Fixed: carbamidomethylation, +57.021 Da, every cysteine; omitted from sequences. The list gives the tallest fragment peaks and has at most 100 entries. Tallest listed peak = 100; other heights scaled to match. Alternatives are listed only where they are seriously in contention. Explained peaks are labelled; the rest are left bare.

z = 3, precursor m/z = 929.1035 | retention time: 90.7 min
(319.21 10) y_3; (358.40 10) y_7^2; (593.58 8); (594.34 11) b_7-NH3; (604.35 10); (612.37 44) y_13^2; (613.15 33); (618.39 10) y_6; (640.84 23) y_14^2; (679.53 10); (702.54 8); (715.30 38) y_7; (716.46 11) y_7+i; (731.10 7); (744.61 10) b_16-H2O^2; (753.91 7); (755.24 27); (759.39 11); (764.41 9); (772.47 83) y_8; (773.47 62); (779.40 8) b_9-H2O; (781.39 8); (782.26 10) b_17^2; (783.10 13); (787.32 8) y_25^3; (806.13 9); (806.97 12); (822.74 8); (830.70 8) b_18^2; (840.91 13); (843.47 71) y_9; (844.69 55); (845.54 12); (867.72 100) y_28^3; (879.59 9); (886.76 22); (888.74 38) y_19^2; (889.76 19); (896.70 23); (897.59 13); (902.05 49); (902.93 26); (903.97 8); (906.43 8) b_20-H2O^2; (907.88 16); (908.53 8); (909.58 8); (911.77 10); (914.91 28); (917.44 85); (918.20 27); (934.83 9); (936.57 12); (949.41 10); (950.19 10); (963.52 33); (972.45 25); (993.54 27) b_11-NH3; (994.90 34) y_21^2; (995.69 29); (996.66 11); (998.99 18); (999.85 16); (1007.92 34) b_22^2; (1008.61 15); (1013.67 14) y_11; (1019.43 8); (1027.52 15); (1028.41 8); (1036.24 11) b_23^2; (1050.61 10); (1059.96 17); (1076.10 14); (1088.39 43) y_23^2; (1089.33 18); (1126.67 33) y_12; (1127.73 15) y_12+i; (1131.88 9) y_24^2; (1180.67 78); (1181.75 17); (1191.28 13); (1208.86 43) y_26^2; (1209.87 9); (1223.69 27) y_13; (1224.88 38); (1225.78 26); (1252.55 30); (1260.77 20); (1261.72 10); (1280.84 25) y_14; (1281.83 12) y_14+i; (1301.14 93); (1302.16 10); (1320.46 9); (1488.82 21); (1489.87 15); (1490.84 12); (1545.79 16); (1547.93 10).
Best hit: QGPSGPSGERGPP[Oxidation]GPMGPP[Oxidation]GLAGPP[Oxidation]GESGR
Confidence: 55%
Not ruled out: QGPSGPSGERGPPGPM[Oxidation]GPP[Oxidation]GLAGPP[Oxidation]GESGR (confidence 5%)
Same sequence; the site is what is uncertain.
Precursor neutral mass: 2784.289 Da

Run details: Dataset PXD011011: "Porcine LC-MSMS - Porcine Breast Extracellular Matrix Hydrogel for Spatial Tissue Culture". Source species: Sus scrofa domesticus. Recorded for this sample: material: decellularized breast fatty tissue extracellular matrix. Digestion protease: trypsin. Note that the instrument was LTQ Orbitrap Elite. Fragment masses are of low resolution, good to about 0.5 m/z.